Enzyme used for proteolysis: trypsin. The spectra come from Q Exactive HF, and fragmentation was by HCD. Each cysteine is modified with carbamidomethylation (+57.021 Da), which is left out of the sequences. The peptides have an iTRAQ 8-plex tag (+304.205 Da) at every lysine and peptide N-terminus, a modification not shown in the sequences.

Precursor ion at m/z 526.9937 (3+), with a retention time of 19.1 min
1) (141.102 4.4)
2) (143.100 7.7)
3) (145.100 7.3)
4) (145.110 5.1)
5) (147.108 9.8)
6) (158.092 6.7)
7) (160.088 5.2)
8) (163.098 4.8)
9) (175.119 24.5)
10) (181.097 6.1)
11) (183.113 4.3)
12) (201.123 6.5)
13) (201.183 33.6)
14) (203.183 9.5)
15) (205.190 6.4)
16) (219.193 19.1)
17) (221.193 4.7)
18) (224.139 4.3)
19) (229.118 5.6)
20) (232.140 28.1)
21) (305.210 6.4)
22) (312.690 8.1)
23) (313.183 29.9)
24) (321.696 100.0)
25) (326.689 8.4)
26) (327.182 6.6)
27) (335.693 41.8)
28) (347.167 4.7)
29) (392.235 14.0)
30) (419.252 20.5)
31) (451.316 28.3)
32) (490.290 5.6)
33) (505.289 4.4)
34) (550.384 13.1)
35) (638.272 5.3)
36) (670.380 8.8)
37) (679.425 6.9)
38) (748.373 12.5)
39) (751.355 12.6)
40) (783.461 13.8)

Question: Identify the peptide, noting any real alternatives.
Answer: NATPLVEVK (98%)

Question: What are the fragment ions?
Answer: y1+ +K = 451.316; y2+ +V = 550.384; y3+ +E = 679.425; b1+ +N = 419.252; b2+ +A = 490.290; b4-H2O+ = 670.380; b5-H2O+ = 783.461; intact tag = 305.210

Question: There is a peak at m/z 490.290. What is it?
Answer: That peak, m/z 490.290, is b2+: the first 2 residues (NA), charge 1+.

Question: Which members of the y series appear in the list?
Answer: y1, y2 and y3.

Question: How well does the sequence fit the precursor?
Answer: -0.6 ppm, based on a calculated m/z of 526.9940.